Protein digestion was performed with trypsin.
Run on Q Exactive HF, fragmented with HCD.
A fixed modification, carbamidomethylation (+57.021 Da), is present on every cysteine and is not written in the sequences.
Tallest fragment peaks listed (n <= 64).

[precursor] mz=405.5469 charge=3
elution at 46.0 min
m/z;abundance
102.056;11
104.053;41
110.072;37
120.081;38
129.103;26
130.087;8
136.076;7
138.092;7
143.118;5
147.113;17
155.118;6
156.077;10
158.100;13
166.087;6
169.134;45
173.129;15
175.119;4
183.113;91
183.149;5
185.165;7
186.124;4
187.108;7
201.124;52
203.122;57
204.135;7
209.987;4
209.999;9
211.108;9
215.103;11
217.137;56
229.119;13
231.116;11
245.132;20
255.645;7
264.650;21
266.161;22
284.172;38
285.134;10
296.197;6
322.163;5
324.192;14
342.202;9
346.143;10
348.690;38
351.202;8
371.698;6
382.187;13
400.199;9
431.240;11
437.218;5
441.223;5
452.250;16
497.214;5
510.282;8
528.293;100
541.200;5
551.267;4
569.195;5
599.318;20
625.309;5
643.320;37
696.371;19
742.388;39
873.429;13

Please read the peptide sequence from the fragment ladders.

The precursor at m/z 405.5469 with charge 3+ has a neutral mass of 1213.619 Da.

y fragments, read from the C-terminus, starting with one water and one proton (19.018):
y1 147.113: +128.095 = K
y2 284.172: +137.059 = H
y3 431.240: +147.068 = F
y4 528.293: +97.053 = P
y5 643.320: +115.027 = D
y6 742.388: +99.068 = V
y7 873.429: +131.041 = M
Between the last y ion and the whole peptide (MH+): 341.20 = a gap, left open

We read the b series from the N-terminus, starting from a proton (1.007):
b2 229.119: +228.112 = a gap consistent with D + L/I, or E + V, or M + P
b3 342.202: +113.083 = L/I

Sequence with mass gaps: <gap 228.112>LMVDPFHK. I and L are not distinguished.

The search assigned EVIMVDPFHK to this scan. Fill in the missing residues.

- EV: calculated 228.111, observed 228.112
Total: 1213.617 Da calculated, 1213.619 Da from the precursor.

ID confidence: 99%
Assignments:
102.056 → a1
104.053 → imm(M)
110.072 → imm(H)
120.081 → imm(F)
129.103 → y1-H2O
130.087 → y1-NH3
147.113 → y1
187.108 → internal-VD-CO
201.124 → a2
203.122 → internal-MV-CO
211.108 → b2-H2O
215.103 → internal-VD
217.137 → internal-IM-CO
229.119 → b2
231.116 → internal-MV
245.132 → internal-IM
264.650 → y4 2+
266.161 → y2-H2O
284.172 → y2
285.134 → internal-FH
322.163 → y5 2+
324.192 → b3-H2O
342.202 → b3
346.143 → internal-MVD
371.698 → y6 2+
382.187 → internal-PFH
431.240 → y3
437.218 → y7 2+
497.214 → internal-DPFH
510.282 → y4-H2O
528.293 → y4
625.309 → y5-H2O
643.320 → y5
742.388 → y6
873.429 → y7